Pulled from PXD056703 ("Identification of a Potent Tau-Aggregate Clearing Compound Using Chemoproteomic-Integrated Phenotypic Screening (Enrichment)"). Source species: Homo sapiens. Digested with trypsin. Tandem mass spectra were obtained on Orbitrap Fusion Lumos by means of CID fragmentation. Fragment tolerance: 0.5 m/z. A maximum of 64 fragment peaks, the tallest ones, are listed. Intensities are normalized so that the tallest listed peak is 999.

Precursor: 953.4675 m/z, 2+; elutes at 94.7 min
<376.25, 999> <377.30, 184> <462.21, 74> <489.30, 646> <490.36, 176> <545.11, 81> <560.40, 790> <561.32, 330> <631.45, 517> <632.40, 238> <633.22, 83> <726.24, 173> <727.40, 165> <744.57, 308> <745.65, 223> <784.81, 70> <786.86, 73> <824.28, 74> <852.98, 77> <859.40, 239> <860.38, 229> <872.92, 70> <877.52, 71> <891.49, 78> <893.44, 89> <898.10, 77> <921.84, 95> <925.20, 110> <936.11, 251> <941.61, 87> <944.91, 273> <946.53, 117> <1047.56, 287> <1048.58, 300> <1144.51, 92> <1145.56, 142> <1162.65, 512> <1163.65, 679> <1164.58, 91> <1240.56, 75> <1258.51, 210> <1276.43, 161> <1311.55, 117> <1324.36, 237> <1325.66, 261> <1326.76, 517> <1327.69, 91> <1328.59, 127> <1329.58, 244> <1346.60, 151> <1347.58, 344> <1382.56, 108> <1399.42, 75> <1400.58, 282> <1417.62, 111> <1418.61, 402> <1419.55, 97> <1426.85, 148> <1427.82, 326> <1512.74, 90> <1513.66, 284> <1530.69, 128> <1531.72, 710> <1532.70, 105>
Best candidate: SDGGYTYDTSDLAAIK[TMT6plex] (confidence 99%)
Modifications: a TMT 6/10/11-plex tag on K16 | Theoretical neutral mass: 1904.9206 Da | Share of listed intensity explained: 48% | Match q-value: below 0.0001 | Stretches of unproven order: S1-G3, G4-Y5, S10-D11
Labelled peaks: y1 = 376.25; y1 M+1 = 377.30; b5-H2O = 462.21; y2 = 489.30; y2 M+1 = 490.36; y3 = 560.40; y3 M+1 = 561.32; y4 = 631.45; y4 M+1 = 632.40; b7-H2O = 726.24; y5 = 744.57; y13++ = 824.28; b8 or y6 = 859.40; y7 = 946.53; y8 = 1047.56; b11-H2O or y9-H2O = 1144.51; y9-NH3 = 1145.56; y9 = 1162.65; y10 = 1325.66; b13-H2O = 1328.59; b13 = 1346.60; b14-H2O = 1399.42; b14 = 1417.62; y11 = 1426.85; b15-H2O = 1512.74; b15 = 1530.69